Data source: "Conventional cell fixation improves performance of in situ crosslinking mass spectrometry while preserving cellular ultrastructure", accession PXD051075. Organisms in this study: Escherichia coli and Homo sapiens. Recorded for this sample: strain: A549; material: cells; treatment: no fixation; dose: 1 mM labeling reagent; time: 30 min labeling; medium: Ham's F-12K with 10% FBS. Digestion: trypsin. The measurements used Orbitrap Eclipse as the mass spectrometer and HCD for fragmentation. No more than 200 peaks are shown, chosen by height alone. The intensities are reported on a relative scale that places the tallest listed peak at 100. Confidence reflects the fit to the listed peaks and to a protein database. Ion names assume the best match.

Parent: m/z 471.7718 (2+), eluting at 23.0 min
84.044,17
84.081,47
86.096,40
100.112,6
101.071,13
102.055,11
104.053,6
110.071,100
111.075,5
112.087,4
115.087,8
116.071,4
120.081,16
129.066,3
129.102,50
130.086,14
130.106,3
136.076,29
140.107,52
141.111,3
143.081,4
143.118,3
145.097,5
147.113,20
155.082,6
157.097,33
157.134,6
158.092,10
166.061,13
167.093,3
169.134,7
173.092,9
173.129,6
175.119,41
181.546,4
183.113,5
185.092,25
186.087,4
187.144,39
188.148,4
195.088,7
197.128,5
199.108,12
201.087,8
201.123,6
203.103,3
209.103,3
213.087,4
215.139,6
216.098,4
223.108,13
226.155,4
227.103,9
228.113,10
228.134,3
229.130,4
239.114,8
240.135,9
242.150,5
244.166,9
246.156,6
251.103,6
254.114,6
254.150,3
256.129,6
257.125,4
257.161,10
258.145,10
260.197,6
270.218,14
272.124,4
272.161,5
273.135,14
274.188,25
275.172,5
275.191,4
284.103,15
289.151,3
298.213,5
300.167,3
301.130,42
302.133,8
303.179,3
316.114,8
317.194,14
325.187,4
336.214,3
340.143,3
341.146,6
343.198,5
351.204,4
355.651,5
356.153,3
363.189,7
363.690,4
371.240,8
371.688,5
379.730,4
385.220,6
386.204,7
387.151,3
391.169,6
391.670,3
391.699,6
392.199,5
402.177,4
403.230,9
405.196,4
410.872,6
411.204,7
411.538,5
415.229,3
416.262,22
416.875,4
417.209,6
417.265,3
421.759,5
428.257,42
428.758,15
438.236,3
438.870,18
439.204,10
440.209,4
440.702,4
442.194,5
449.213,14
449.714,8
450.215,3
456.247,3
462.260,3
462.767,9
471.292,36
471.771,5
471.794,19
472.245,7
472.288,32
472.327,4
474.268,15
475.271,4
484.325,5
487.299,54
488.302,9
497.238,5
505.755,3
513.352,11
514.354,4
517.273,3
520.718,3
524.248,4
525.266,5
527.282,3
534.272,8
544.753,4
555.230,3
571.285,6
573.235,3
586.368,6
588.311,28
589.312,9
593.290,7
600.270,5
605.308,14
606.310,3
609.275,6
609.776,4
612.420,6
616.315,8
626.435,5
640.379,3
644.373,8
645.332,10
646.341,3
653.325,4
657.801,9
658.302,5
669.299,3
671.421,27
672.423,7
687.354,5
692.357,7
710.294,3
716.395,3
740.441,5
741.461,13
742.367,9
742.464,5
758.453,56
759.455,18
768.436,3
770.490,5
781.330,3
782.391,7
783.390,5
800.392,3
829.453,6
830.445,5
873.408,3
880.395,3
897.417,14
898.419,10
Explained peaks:
y_1 +R 175.119
y_2 +A 246.156
y_3 +A 317.194
y_4 +V 416.262
y_5 +A 487.299
y_6 +K(prop) 671.421
y_6++ 336.214
y_7 +S 758.453
y_7++ 379.730
y_8++ +P 428.257
b_2 +SP 185.092
b_3 +S 272.124
b_4 +K(prop) 456.247
b_5 +A 527.282
y_1-NH3 158.092
y_2-NH3 229.130
y_3-NH3 300.167
y_7-H2O 740.441
b_3-H2O 254.114
b_4-H2O 438.236
a_2 157.097
p-H2O++ 462.767
p++ 471.771
AVA internal 242.150
SK(prop)A-H2O internal 325.187
SK(prop)A internal 343.198
imm(R-NH3) 112.087
y_4 13C 417.265
y_8++ 13C 428.758
y_5 13C 488.302
y_6 13C 672.423
y_7 13C 759.455
Shortlist:
  SPSK(prop)AVAAR (90%)
Elemental formula: C40H71N13O13 | Calculated mass: 941.5294 Da | Error: -0.4 ppm | Intensity explained: 23% | Bonds covered: 8 of 8 | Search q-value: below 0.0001 | Source protein: Protein transport protein Sec61 subunit beta (SEC61B, P60468) | Position in protein: 17-25 | Neutral mass: 941.529 Da | Stretches of unproven order: none